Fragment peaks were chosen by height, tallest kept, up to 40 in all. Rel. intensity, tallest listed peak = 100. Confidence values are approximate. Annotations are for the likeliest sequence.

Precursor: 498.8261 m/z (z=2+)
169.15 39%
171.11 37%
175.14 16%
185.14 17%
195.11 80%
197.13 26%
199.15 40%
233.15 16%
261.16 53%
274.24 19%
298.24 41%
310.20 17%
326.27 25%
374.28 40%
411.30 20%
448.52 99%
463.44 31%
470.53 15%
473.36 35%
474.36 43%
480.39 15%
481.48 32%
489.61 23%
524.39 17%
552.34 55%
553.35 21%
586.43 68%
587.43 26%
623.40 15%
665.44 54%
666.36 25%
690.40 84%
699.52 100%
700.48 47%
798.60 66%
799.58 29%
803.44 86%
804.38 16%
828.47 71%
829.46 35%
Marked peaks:
261.16 → y2 +NK
374.28 → y3 +I
473.36 → y4 +V
586.43 → y5 +L
699.52 → y6 +I
798.60 → y7 +V
448.52 → y8++ +P
199.15 → b2 +TP
298.24 → b3 +V
411.30 → b4 +I
524.39 → b5 +L
623.40 → b6 +V
171.11 → a2
587.43 → y5 isotope
700.48 → y6 isotope
799.58 → y7 isotope
Assignment: TPVILVINK [near certain, 99%]
Molecular formula: C47H85N11O12; Calculated mass: 995.6379 Da; Precursor error: -0.3 ppm; Intensity explained: 46%; Bonds covered: 7 of 8; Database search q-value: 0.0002; Neutral mass: 995.638 Da; Order not fixed by the main ion series: N8-K9

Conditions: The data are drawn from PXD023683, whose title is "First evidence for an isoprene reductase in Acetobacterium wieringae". Sample details: organism: enrichment culture (Acetobacterium wieringae and Comamonas sp.); material: cells; medium: H2/bicarbonate minimal medium; treatment: isoprene; time: 10 days. The enzyme used for digestion was trypsin. Note that the data were acquired on Orbitrap Fusion Lumos with HCD fragmentation. Expect fragment mass errors of up to 0.5 m/z.